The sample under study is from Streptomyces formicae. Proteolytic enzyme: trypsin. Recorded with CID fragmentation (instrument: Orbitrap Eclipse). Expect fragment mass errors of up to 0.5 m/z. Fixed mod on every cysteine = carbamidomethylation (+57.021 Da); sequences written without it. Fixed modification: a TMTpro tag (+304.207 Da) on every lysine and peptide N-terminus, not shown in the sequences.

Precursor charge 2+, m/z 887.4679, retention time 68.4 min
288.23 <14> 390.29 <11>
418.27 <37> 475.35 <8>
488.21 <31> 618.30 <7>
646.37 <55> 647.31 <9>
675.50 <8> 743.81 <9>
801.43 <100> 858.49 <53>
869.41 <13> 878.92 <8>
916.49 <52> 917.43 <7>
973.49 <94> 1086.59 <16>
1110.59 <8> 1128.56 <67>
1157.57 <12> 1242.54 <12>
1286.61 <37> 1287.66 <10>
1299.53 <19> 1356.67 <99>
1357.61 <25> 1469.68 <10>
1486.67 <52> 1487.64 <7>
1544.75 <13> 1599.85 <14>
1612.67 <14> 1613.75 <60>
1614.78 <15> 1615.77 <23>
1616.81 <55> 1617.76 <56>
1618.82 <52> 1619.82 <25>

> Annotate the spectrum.
801.43: y(7), 1356.67: y(13), 973.49: b(7), 1128.56: y(10), 646.37: b(4), 858.49: b(6), 1486.67: b(12), 916.49: y(8), 418.27: b(1), 1286.61: b(10), 488.21: y(4), 1299.53: y(12), 1086.59: b(8), 288.23: y(2), 1599.85: b(13), 1242.54: y(11), 1157.57: b(9), 390.29: a(1), 1469.68: b(12)-NH3, 1287.66: b(10) 13C, 647.31: b(4) 13C, 475.35: b(2), 1110.59: y(10)-H2O, 917.43: y(8) 13C, 1487.64: b(12) 13C, 618.30: a(4)

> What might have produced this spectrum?
- LGGNPDDLAEAELR, 0.99

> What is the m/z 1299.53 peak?
m/z: 1299.53 | Ion: y(12) | Description: the last 12 residues (GNPDDLAEAELR), charge 1+